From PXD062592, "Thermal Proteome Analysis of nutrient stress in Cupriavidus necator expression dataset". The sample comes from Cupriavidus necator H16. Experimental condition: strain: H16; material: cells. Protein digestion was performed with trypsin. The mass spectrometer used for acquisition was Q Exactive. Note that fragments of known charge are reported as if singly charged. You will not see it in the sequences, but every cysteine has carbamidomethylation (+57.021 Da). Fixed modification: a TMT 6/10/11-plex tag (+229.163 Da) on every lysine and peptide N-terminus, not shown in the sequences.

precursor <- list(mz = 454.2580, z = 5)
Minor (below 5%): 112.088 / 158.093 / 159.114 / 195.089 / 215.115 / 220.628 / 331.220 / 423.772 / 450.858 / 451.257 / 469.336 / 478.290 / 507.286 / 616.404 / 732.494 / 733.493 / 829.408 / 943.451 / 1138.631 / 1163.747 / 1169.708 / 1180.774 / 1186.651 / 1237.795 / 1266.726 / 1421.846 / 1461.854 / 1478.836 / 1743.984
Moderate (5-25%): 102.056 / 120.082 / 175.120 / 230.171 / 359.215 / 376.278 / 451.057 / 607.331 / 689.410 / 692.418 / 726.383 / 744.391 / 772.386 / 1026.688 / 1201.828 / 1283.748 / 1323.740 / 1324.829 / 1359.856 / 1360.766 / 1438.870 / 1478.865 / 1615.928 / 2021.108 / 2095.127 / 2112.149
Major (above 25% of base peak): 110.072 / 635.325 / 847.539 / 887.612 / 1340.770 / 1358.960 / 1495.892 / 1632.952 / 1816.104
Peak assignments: 376.278 [y1 +K]; 887.612 [y4 +PGK]; 1180.774 [y6 +HR]; 1237.795 [y7 +G]; 1324.829 [y8 +S]; 1438.870 [y9 +N]; 1495.892 [y10 +G]; 1632.952 [y11 +H]; 359.215 [b1 +E]; 635.325 [b3 +FE]; 772.386 [b4 +H]; 829.408 [b5 +G]; 943.451 [b6 +N]; 1026.688 [y5-NH3]; 1163.747 [y6-NH3]; 1421.846 [y9-NH3]; 1478.865 [y10-NH3]; 1615.928 [y11-NH3]; 1743.984 [y12-H2O]; 331.220 [a1]; 478.290 [a2]; 607.331 [a3]; 744.391 [a4]; 450.858 [p-NH3^5+]; 195.089 [internal HG]; 102.056 [imm. E]; 110.072 [imm. H]; 112.088 [imm. R-NH3]; 120.082 [imm. F]; 230.171 [cleaved tag]; 451.057 [p-NH3^5+ isotope]; 451.257 [p-NH3^5+ 2nd isotope]
Match: EFEHGNSGHRPGKK (99%)
Elemental formula: C91[13C]12H162N27[15N]3O27
Monoisotopic mass: 2266.2539 Da
Matched intensity: 55%
Bonds covered: 9 of 13
From protein: Glutamine synthetase (glnA1, Q0K990)
Location: 166-179
Taxon: Cupriavidus necator
Observed mass: 2266.254 Da
Stretches of unproven order: F2-E3, H9-R10, P11-K13